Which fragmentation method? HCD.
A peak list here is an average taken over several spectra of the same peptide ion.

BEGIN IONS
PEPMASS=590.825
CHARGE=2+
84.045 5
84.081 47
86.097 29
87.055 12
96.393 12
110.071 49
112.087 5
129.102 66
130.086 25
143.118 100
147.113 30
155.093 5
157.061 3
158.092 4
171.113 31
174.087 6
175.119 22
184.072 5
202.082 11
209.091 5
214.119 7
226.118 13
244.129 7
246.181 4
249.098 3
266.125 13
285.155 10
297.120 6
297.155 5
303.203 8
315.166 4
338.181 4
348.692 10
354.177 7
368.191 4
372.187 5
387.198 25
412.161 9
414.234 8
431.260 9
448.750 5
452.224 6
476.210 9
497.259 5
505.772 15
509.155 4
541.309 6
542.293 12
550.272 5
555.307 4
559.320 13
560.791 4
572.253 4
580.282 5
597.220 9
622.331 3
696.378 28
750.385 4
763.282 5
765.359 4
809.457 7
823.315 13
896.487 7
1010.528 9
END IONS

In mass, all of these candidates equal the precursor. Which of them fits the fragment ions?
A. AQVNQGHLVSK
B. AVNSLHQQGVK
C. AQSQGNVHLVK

Best fit: B

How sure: very high
Peak labels: 84.05 is immonium Q-NH3 | 84.08 is immonium K-NH3 | 86.10 is immonium L/I | 87.06 is immonium N | 110.07 is immonium H | 129.10 is y1-H2O | 130.09 is y1-NH3 | 143.12 is a2 | 147.11 is y1 | 171.11 is b2 | 174.09 is internal-NS-CO | 184.07 is internal-NS-H2O | 202.08 is internal-NS | 214.12 is internal-VN | 246.18 is y2 | 266.13 is internal-HQ | 285.16 is b3 | 297.16 is internal-NSL-H2O | 303.20 is y3 | 315.17 is internal-NSL | 338.18 is internal-SLH | 348.69 is y6^2 | 354.18 is b4-H2O | 372.19 is b4 | 414.23 is y4-NH3 | 431.26 is y4 | 448.75 is y8^2 | 452.22 is internal-NSLH | 497.26 is y9-NH3^2 | 505.77 is y9^2 | 542.29 is y5-NH3 | 555.31 is y10^2 | 559.32 is y5 | 622.33 is b6 | 696.38 is y6 | 750.39 is b7 | 809.46 is y7 | 896.49 is y8 | 1010.53 is y9